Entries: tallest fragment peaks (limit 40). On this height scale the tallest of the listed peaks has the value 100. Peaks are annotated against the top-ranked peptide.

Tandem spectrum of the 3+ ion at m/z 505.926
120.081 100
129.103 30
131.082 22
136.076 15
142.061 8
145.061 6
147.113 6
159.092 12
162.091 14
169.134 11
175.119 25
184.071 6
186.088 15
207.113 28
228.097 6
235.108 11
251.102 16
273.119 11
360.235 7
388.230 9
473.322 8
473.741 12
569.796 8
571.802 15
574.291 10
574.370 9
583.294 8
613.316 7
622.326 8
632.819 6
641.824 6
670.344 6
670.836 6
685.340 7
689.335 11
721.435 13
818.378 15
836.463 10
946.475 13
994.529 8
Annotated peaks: 131.08 [a(1)+] | 159.09 [immonium W] | 175.12 [y(1)+] | 273.12 [b(2)+] | 388.23 [y(3)+] | 473.74 [y(7)++] | 571.80 [y(9)++] | 613.32 [y(10)-H2O++] | 622.33 [y(10)++] | 670.34 [y(11)-H2O++] | 670.84 [y(11)-NH3++] | 689.34 [y(5)+] | 818.38 [y(6)+] | 946.48 [y(7)+]
Assignment: (+57.02)-TNTPVKEDWNVR [0.65]
Neutral mass: 1514.756 Da

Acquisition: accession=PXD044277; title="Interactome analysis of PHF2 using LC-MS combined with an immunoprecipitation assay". Material from Homo sapiens was analysed. Peptides were produced with trypsin as the protease. Measured on Q Exactive (HCD).